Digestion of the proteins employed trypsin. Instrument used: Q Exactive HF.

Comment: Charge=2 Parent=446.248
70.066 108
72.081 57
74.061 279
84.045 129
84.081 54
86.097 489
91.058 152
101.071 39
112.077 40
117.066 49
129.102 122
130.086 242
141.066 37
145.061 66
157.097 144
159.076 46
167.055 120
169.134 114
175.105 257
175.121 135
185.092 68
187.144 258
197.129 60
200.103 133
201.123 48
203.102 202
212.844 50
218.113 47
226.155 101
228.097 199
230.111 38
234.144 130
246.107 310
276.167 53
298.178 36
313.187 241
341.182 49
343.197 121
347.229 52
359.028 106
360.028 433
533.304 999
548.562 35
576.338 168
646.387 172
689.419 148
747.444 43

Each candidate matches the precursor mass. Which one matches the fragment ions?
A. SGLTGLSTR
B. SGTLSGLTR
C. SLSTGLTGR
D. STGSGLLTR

Best fit: B

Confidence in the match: 99%
Peak identities:
533.304 → y5
86.097 → L/I immonium
246.107 → b3
74.061 → T immonium
228.097 → b3-H2O
646.387 → y6
175.121 → y1
145.061 → b2
276.167 → y2
341.182 → b4-H2O
117.066 → a2
218.113 → a3
747.444 → y7